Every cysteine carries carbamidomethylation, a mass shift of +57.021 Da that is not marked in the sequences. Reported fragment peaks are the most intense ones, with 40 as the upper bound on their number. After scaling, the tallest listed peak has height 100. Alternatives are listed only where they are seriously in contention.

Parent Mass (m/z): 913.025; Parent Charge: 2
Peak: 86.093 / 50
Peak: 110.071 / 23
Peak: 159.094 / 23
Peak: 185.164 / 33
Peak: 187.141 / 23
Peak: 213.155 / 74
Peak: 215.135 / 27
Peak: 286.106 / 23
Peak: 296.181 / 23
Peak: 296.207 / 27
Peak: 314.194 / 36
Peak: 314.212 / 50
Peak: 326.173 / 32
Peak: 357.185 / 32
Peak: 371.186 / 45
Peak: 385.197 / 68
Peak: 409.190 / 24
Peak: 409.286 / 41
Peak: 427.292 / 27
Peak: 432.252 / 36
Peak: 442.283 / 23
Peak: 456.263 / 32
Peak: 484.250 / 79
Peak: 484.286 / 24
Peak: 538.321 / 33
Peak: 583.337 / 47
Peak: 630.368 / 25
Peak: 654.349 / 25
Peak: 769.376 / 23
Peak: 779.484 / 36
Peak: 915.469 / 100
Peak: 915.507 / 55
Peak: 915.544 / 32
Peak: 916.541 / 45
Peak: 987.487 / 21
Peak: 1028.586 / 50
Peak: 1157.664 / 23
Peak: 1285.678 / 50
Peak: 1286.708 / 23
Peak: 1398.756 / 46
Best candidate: VLTILEQIPGMVVVADK, probability 90%
Modified residues: none
From protein: Putative phospholipase B-like 2 (PLBD2, Q8NHP8)
Position in protein: 397-413
Precursor neutral mass: 1824.035 Da
Annotated peaks:
  185.164 a2
  314.212 b3
  409.286 b4-H2O
  427.292 b4
  432.252 y4
  915.507 y9
  1028.586 y10
  1285.678 y12
  1398.756 y13

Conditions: The sample was prepared from Homo sapiens. Enzyme used for proteolysis: trypsin. What were the spectra measured on? TripleTOF 5600.